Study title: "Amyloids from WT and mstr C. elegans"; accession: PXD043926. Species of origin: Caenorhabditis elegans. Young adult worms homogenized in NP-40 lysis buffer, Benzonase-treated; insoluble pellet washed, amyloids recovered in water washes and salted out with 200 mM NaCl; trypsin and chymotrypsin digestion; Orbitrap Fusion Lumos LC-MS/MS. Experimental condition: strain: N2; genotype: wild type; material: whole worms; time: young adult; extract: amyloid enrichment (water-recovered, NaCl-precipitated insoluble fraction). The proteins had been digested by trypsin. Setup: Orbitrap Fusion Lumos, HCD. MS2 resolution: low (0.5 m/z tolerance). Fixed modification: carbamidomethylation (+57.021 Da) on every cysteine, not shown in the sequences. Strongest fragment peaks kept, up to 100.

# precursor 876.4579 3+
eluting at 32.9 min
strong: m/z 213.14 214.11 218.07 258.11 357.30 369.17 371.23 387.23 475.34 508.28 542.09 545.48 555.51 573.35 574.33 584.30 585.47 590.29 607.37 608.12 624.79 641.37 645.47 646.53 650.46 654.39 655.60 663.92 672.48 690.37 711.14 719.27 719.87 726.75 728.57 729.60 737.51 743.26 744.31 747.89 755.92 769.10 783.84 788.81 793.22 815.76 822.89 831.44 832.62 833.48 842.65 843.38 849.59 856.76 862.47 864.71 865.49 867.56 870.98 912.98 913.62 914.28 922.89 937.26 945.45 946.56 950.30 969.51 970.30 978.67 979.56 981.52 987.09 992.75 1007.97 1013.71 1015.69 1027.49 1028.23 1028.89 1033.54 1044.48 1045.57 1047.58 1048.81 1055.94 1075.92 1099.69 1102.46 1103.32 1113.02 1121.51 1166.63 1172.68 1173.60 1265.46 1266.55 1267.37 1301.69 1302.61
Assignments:
* 218.07 = y2 +AK
* 475.34 = y5 +SGL
* 574.33 = y6 +V
* 645.47 = y7 +A
* 831.44 = y8 +W
* 945.45 = y9 +N
* 1044.48 = y10 +V
* 1172.68 = y11 +Q
* 1301.69 = y12 +E
* 978.67 = y18 2+
* 1028.23 = y19 2+ +V
* 1121.51 = y20 2+ +W
* 747.89 = y20 3+
* 258.11 = b3 +VGT
* 387.23 = b4 +E
* 573.35 = b5 +W
* 672.48 = b6 +V
* 914.28 = b8 +NK
* 1099.69 = b10 +GQ
* 607.37 = b11 2+ +N
* 663.92 = b12 2+ +L
* 728.57 = b13 2+ +E
* 1027.49 = b18 2+
* 371.23 = y4-NH3
* 369.17 = b4-H2O
* 832.62 = y8 isotope
* 1045.57 = y10 isotope
Match: VGTEWVNKGQNLEQVNWAVSGLAK (99%)
Mods: none
Monoisotopic mass: 2626.3503 Da
Matched intensity: 34%
Bonds covered: 16 of 23
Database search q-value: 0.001
Protein match: Myosin-3 (myo-3, P12844)
Location: 409-432
Measured neutral mass: 2626.352 Da
Order not fixed by the main ion series: V1-T3, N7-K8, G9-Q10, S20-L22, A23-K24